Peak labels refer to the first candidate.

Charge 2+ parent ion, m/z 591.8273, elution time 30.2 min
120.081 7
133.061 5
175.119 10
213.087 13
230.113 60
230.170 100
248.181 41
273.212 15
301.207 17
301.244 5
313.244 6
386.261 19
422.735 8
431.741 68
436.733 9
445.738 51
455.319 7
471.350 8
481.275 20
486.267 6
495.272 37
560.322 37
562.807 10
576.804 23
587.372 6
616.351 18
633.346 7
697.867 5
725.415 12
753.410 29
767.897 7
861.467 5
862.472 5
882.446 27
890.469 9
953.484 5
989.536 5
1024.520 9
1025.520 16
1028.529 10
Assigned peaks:
175.119 → y1
882.446 → y8
301.207 → b1
861.467 → b7
273.212 → a1
120.081 → imm F
230.170 → intact tag
862.472 → b7 isotope
Leading candidate: [+229.1629]-APFGTTGFR, probability 90%
Modifications: a TMT 6/10/11-plex tag on the N-terminus | Chemical formula: C52[13C]4H84N13[15N]O14 | Error: +0.4 ppm | Organism: Rattus norvegicus | Neutral mass: 1181.640 Da | Order not fixed by the main ion series: P2-G7

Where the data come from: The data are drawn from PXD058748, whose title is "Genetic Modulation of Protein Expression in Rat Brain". In terms of species, the sample is from Rattus norvegicus. Conditions of this sample: material: whole brain. The peptides result from digestion with trypsin. The mass spectrometer used was Orbitrap Fusion, with HCD as the fragmentation method.